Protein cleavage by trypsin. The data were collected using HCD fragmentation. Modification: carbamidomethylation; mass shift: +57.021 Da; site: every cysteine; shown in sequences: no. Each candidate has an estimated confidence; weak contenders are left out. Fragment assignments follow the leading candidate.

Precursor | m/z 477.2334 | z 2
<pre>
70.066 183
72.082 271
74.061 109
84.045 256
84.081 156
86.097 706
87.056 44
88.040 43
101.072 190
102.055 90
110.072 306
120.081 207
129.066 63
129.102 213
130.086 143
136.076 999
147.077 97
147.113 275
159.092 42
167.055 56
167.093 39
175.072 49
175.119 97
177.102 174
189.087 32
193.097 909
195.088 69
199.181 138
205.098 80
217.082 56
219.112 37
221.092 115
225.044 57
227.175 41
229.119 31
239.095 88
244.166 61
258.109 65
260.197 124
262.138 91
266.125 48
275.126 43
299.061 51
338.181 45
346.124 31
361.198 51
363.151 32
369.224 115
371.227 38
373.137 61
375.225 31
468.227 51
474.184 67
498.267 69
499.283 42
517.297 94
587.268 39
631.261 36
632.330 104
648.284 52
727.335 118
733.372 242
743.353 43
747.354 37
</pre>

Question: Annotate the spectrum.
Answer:
147.113  y(1)
260.197  y(2)
517.297  y(4)
632.330  y(5)
733.372  y(6)
221.092  b(2)
129.102  y(1)-H2O
130.086  y(1)-NH3
371.227  y(3)-NH3
499.283  y(4)-H2O
193.097  a(2)
468.227  parent-H2O++
189.087  int. TD-CO
217.082  int. TD
258.109  int. EQ
346.124  int. TDE
373.137  int. DEQ
474.184  int. TDEQ
74.061  imm(T)
84.045  imm(E-H2O)
84.081  imm(K-NH3)
86.097  imm(L/I)
88.040  imm(D)
101.072  imm(Q)
102.055  imm(E)
136.076  imm(Y)

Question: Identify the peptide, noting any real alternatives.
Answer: GYTDEQLK, probability 99%

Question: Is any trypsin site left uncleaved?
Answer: No.